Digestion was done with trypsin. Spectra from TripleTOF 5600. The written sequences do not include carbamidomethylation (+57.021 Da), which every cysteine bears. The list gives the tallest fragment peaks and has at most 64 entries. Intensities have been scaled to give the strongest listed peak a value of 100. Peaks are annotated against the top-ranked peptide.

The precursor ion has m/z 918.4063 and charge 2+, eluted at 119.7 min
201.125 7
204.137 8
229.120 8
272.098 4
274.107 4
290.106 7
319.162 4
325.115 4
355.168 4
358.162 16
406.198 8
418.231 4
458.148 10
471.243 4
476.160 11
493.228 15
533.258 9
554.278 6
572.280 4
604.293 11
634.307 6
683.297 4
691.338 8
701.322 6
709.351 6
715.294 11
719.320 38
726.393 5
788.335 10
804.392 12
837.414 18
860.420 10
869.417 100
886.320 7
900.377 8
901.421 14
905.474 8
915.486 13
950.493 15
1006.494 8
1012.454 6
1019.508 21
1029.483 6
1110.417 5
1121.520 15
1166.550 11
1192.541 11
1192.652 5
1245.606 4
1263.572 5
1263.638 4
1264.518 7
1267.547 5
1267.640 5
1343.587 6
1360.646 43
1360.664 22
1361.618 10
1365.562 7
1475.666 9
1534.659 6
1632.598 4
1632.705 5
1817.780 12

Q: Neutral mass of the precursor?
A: 1834.798 Da, the result of (m/z minus 1.00728) times 2.

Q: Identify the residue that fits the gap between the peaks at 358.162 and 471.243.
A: With a residue mass of 113.084, leucine or isoleucine (L/I) matches the gap of 113.081.

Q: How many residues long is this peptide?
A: Length: 16 residues.

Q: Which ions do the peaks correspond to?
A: 204.137 [y2], 319.162 [y3], 406.198 [y4], 493.228 [y5], 719.320 [y7], 886.320 [y8], 1264.518 [y11], 1365.562 [y12], 683.297 [y12^2], 229.120 [b2], 358.162 [b3], 471.243 [b4], 709.351 [b6], 837.414 [b7], 950.493 [b8], 1343.587 [b11], 1632.705 [b14], 701.322 [y7-H2O], 788.335 [y8-H3PO4], 901.421 [y9-H3PO4], 1029.483 [y10-H3PO4], 1110.417 [y10-NH3], 1166.550 [y11-H3PO4], 634.307 [y12-H3PO4^2], 554.278 [b5-H2O], 691.338 [b6-H2O], 1019.508 [b9-H3PO4], 1245.606 [b11-H3PO4], 201.125 [a2], 869.417 [parent-H3PO4^2]

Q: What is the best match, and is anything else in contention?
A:
1. DIEITHQIS[+79.9663]PESSDGK: near certain
Likely interfering peptide: DASSDPAADTTSLADAEAK [z=2] - 418.231 [y4], 476.160 [b5], 533.258 [y5], 604.293 [y6], 715.294 [b8], 1360.664 [y14]